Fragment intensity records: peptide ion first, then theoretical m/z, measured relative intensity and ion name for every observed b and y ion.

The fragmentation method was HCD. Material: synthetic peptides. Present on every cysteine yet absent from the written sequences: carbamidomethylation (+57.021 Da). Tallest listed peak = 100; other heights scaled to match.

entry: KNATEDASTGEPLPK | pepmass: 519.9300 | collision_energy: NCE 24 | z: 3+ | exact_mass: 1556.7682
mass|height|Annotation
147.113|8|y1
227.655|2|y4(2+)
243.145|4|b2
244.166|33|y2
314.182|4|b3
330.153|18|b6(2+)
365.672|19|b7(2+)
371.211|30|y7(2+)
409.188|16|b8(2+)
414.727|10|y8(2+)
415.230|11|b4
454.302|38|y4
544.273|12|b5
552.744|3|b11(2+)
583.345|8|y5
640.366|100|y6
658.322|3|y13(2+)
659.299|56|b6
730.337|48|b7
741.414|56|y7
817.369|16|b8
828.446|37|y8
//

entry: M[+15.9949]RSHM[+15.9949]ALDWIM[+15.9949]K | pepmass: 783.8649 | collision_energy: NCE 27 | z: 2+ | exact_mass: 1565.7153
mass|height|Annotation
147.113|12|y1
294.148|100|y2
373.657|10|b6(2+)
407.232|28|y3
487.713|30|b8(2+)
580.752|54|b9(2+)
593.312|74|y4
637.294|33|b10(2+)
710.347|10|y11(2+)
710.812|61|b11(2+)
859.391|19|b7
974.418|80|b8
1273.582|47|b10
//

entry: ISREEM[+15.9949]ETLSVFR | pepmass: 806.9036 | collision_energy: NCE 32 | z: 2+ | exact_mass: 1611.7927
mass|height|Annotation
175.119|100|y1
201.123|22|b2
322.187|20|y2
357.224|28|b3
421.256|7|y3
486.267|8|b4
508.288|22|y4
615.310|33|b5
621.372|21|y5
706.846|6|y11(2+)
722.420|43|y6
750.362|10|y12(2+)
851.462|33|y7
891.388|8|b7
998.498|22|y8
1256.583|10|y10
1291.620|9|b11
1438.688|18|b12
//

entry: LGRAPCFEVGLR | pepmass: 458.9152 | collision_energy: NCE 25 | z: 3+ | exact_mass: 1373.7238
mass|height|Annotation
171.113|1|b2
173.116|1|y3(2+)
175.119|9|y1
199.629|1|b4(2+)
222.650|5|y4(2+)
248.156|10|b5(2+)
287.171|1|y5(2+)
288.203|4|y2
327.214|3|b3
328.171|42|b6(2+)
345.224|78|y3
360.706|6|y6(2+)
398.251|10|b4
401.705|25|b7(2+)
440.721|1|y7(2+)
444.293|100|y4
466.226|44|b8(2+)
489.247|4|y8(2+)
495.304|2|b5
515.761|6|b9(2+)
524.766|1|y9(2+)
544.271|1|b10(2+)
573.336|73|y5
600.813|1|b11(2+)
602.816|6|y10(2+)
631.327|66|y11(2+)
655.334|36|b6
720.404|44|y6
802.403|16|b7
880.435|4|y7
931.445|19|b8
977.487|1|y8
1048.524|1|y9
1087.535|1|b10
//

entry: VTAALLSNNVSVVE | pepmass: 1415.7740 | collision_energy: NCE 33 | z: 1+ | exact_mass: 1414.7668
mass|height|Annotation
201.123|17|b2
247.129|7|y2
272.160|17|b3
343.198|98|b4
456.282|100|b5
569.366|39|b6
656.398|15|b7
770.441|9|b8
884.484|31|b9
983.552|27|b10
//

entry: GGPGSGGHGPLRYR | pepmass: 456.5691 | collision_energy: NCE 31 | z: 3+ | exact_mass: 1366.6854
mass|height|Annotation
115.050|2|b2
175.119|3|y1
212.103|2|b3
269.124|1|b4
338.182|1|y2
352.714|1|y5(2+)
356.156|1|b5
381.224|3|y6(2+)
449.754|3|y7(2+)
478.265|3|y8(2+)
506.775|18|y9(2+)
550.291|34|y10(2+)
578.802|100|y11(2+)
627.329|12|y12(2+)
655.839|1|y13(2+)
704.420|1|y5
761.442|1|y6
//

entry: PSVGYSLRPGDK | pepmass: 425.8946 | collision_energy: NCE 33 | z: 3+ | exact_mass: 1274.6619
mass|height|Annotation
147.113|52|y1
185.092|49|b2
262.140|6|y2
284.160|9|b3
319.161|4|y3
341.182|5|b4
343.203|4|y6(2+)
386.719|12|y7(2+)
416.214|35|y4
430.735|4|b8(2+)
468.251|25|y8(2+)
496.762|85|y9(2+)
546.296|41|y10(2+)
565.285|8|b11(2+)
572.315|17|y5
589.812|60|y11(2+)
685.399|26|y6
772.431|84|y7
935.495|16|y8
992.516|100|y9
//

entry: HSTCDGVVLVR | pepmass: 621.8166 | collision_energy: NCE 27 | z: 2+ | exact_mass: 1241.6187
mass|height|Annotation
175.119|17|y1
225.098|96|b2
274.187|4|y2
326.146|5|b3
387.271|8|y3
428.685|2|b8(2+)
459.247|3|y8(2+)
485.227|1|b9(2+)
486.177|3|b4
486.340|9|y4
509.771|2|y9(2+)
553.287|3|y10(2+)
585.408|2|y5
601.203|20|b5
642.430|40|y6
757.293|6|b7
757.457|14|y7
856.362|9|b8
917.487|28|y8
969.446|6|b9
1018.535|100|y9
1068.514|8|b10
1105.567|95|y10
//

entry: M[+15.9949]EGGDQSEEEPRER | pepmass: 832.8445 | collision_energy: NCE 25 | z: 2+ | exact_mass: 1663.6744
mass|height|Annotation
175.119|10|y1
304.162|4|y2
506.155|20|b5
557.315|46|y4
580.271|100|y9(2+)
686.358|15|y5
694.805|41|y12(2+)
815.401|6|y6
850.288|5|b8
979.331|11|b9
1031.475|5|y8
1108.374|22|b10
1159.534|17|y9
1490.570|7|b13
//

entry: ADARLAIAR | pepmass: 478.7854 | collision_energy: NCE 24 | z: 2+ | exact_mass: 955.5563
mass|height|Annotation
175.119|2|y1
187.071|1|b2
246.156|1|y2
258.108|1|b3
385.753|100|y7(2+)
430.277|1|y4
543.361|1|y5
711.415|1|b7
782.452|2|b8
//

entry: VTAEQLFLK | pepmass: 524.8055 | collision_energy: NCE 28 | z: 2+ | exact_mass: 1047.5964
mass|height|Annotation
147.113|10|y1
201.123|50|b2
260.197|8|y2
272.160|1|b3
324.708|1|y5(2+)
389.229|2|y6(2+)
401.203|2|b4
407.265|13|y3
424.747|4|y7(2+)
475.271|13|y8(2+)
520.349|8|y4
529.262|1|b5
642.346|1|b6
648.408|15|y5
777.451|26|y6
789.414|1|b7
848.488|100|y7
902.498|1|b8
949.535|45|y8
//

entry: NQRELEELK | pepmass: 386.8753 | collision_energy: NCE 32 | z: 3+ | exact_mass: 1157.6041
mass|height|Annotation
147.113|100|y1
195.123|1|y3(2+)
200.109|1|b3(2+)
243.109|3|b2
260.197|88|y2
264.630|2|b4(2+)
316.187|1|y5(2+)
321.172|1|b5(2+)
389.239|23|y3
399.210|5|b3
458.759|16|y7(2+)
518.282|47|y4
522.788|12|y8(2+)
631.366|7|y5
641.337|4|b5
760.409|3|y6
770.379|7|b6
899.422|4|b7
//

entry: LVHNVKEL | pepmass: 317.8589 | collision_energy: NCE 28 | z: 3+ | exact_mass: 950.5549
mass|height|Annotation
132.102|23|y1
175.613|2|b3(2+)
213.160|2|b2
261.145|4|y2
350.219|13|b3
370.208|100|y6(2+)
389.239|29|y3
410.737|6|b7(2+)
419.743|36|y7(2+)
464.262|7|b4
488.308|7|y4
563.330|5|b5
602.351|28|y5
739.410|9|y6
//

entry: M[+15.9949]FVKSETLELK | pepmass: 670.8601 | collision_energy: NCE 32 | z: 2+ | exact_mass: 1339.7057
mass|height|Annotation
147.113|100|y1
260.197|93|y2
295.111|55|b2
389.239|33|y3
394.180|73|b3
474.274|9|y8(2+)
502.324|7|y4
523.808|14|y9(2+)
597.342|13|y10(2+)
603.371|11|y5
732.414|21|y6
738.349|6|b6
819.446|78|y7
839.397|16|b7
947.541|72|y8
952.481|12|b8
1046.609|42|y9
1081.523|26|b9
1193.678|10|y10
1194.608|15|b10
//